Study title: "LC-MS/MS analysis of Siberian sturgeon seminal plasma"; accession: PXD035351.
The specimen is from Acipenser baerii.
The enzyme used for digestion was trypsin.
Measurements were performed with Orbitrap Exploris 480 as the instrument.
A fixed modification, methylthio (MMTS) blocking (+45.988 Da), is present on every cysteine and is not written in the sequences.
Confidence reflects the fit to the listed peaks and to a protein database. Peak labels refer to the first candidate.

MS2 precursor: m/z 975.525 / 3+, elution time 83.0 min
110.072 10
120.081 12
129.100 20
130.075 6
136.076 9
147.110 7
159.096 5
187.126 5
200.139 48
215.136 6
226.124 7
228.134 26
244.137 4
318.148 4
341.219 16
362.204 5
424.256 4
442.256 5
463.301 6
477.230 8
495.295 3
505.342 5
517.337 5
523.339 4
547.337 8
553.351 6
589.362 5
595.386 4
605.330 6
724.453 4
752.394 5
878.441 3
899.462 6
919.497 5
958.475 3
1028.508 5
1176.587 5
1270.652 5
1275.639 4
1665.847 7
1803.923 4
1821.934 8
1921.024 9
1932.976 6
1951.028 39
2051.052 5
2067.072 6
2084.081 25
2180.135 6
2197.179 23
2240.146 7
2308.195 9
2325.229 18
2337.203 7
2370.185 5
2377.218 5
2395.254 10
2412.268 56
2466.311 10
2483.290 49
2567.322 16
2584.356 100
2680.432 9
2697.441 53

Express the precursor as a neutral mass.
Taking the proton mass 1.00728 off the m/z and then multiplying by 3 gives 2923.553 Da.

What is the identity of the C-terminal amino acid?
K, lysine.

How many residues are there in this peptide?
25 residues.

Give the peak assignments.
y1 +K = 147.11, y3 +QS = 362.20, y4 +D = 477.23, y5 +K = 605.33, y6 +F = 752.39, y7 +F = 899.46, y8 +E = 1028.51, y14 = 1665.85, y15 +R = 1821.93, y16 +V = 1921.02, y17 +Y = 2084.08, y18 +I = 2197.18, y19 +Q = 2325.23, y20 +S = 2412.27, y21 +A = 2483.29, y22 +T = 2584.36, y23 +L = 2697.44, b2 +NL = 228.13, b3 +L = 341.22, y15-H2O = 1803.92, y17-NH3 = 2067.07, y18-NH3 = 2180.14, y19-NH3 = 2308.20, y20-NH3 = 2395.25, y22-NH3 = 2567.32, y23-NH3 = 2680.43, b4-H2O = 424.26, b5-H2O = 495.30, a2 = 200.14, imm. F = 120.08, imm. Y = 136.08

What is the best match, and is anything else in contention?
NLLTASQIYVRPGLELQEFFKDQSK, confident